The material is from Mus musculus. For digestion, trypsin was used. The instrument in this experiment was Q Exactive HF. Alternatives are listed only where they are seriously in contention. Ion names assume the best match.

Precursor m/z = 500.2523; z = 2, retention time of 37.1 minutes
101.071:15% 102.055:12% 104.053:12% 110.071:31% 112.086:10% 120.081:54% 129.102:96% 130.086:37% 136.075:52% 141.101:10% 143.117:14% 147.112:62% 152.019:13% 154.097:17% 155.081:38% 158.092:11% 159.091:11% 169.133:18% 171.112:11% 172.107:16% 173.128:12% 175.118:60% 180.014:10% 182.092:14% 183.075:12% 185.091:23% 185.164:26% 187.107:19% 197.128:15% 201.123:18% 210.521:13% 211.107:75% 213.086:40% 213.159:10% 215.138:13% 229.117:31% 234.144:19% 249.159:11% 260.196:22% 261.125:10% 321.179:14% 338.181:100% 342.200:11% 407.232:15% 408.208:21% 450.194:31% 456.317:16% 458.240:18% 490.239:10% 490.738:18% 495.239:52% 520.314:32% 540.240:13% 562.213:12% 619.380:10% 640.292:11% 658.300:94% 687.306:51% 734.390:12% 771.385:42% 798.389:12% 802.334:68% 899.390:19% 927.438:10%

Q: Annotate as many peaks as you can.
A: y1 +K = 147.11, y2 +S = 234.14, y3 +S = 321.18, y4 +S = 408.21, y5 +S = 495.24, y6 +Y = 658.30, y7 +L = 771.39, b2 +(ac)-SV = 229.12, b3 +L = 342.20, y1-H2O = 129.10, y1-NH3 = 130.09, y6-H2O = 640.29, b2-H2O = 211.11, a1 = 102.06, a2 = 201.12, immonium Y = 136.08

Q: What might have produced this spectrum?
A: (ac)-SVLYSSSSK (0.99)
Another precursor seems to contribute: VPDFSDYR, 2+, precursor 499.73. Ions: y1 = 175.12, b2 = 197.13, y2 = 338.18, y4 = 540.24, y5 = 687.31, y6 = 802.33, y7 = 899.39